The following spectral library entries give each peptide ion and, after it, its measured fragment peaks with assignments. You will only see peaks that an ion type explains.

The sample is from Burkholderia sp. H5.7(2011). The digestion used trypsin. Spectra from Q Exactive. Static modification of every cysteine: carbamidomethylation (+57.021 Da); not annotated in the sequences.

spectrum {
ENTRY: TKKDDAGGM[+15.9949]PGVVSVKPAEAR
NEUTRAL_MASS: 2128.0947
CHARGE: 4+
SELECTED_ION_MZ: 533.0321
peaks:
956.56;18 = y9
920.41;11 = b9
857.48;41 = y8
856.41;9 = b9-CH4SO
773.38;19 = b8
770.46;12 = y7
755.37;9 = b8-H2O
698.37;6 = y14-H2O 2+
680.34;9 = b14 2+
671.39;22 = y6
605.35;100 = y12 2+
556.83;21 = y11 2+
543.29;88 = y5
528.31;8 = y10 2+
517.03;7 = precursor-CH4SO 4+
478.78;18 = y9 2+
460.71;12 = b9 2+
446.23;8 = y4
440.25;8 = int PGVVS
403.90;17 = y12 3+
387.19;6 = b8 2+
353.22;13 = int PGVV
325.22;8 = int VKP
272.15;19 = y5 2+
254.15;28 = int PGV
246.16;25 = y2
230.15;7 = b2
226.16;9 = int KP
175.12;20 = y1
155.08;17 = int PG
}
ID confidence: 99%

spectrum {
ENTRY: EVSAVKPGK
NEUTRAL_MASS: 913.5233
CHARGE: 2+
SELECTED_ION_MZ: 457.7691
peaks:
686.42;68 = y7
599.39;18 = y6
528.35;22 = y5
448.76;20 = precursor-H2O 2+
429.28;33 = y4
411.27;6 = y4-H2O
369.18;9 = b4-H2O
343.71;30 = y7 2+
301.19;68 = y3
300.20;7 = y6 2+
298.14;18 = b3-H2O
283.18;9 = y3-H2O
258.15;9 = int VSA
229.12;16 = b2
211.11;16 = b2-H2O
204.14;6 = y2
201.12;100 = a2
147.11;12 = y1
130.09;7 = y1-NH3
129.10;70 = y1-H2O
102.06;9 = a1
84.08;26 = immonium K-NH3
84.05;8 = immonium E-H2O
72.08;23 = immonium V
70.07;11 = immonium P
}
ID confidence: 99%

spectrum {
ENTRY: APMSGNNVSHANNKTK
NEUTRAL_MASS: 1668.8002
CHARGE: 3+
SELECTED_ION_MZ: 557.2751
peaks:
812.44;10 = y7
751.36;65 = y14 2+
742.85;13 = y14-NH3 2+
685.84;100 = y13 2+
677.33;27 = y13-NH3 2+
675.38;13 = y6
642.33;10 = y12 2+
533.59;50 = y15 3+
373.15;8 = int SGNN
248.16;28 = y2
229.10;13 = int PM
201.11;38 = int PM-CO
169.10;43 = b2
147.11;13 = y1
141.10;51 = a2
130.09;11 = y1-NH3
129.10;34 = y1-H2O
}
ID confidence: 99%